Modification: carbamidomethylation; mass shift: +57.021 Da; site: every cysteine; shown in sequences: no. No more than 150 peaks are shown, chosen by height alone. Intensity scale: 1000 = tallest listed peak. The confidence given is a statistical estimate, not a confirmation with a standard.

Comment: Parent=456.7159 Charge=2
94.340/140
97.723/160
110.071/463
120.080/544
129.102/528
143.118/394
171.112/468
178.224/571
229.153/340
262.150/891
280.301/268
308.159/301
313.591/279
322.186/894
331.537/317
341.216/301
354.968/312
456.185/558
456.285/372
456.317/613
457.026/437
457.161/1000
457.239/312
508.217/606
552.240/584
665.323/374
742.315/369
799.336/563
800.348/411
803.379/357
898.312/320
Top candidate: LGSFMDSR
Probability correct: 0.98
Precursor error: +0.2 ppm
Matched intensity: 27%
Bond coverage: 4 of 7
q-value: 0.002
Interpreted peaks: {"120.080": "imm(F)", "143.118": "a2", "171.112": "b2", "262.150": "y2", "508.217": "y4", "742.315": "y6", "799.336": "y7"}

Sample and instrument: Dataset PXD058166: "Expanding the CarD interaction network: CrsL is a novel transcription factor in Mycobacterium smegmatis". The sample comes from Mycolicibacterium smegmatis. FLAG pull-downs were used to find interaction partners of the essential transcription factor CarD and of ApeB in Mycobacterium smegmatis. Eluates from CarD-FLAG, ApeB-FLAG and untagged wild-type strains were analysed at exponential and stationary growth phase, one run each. Sample details: material: cells; genotype: ApeB-FLAG; treatment: anhydrotetracycline induction; dose: 10 ng/mL anhydrotetracycline; time: stationary phase (24 h); medium: Middlebrook 7H9 with 0.2% glycerol and 0.05% Tween 80; extract: anti-FLAG immunoprecipitation eluate. Digestion protease: trypsin. The measurements used Orbitrap Fusion Lumos as the mass spectrometer and HCD for fragmentation.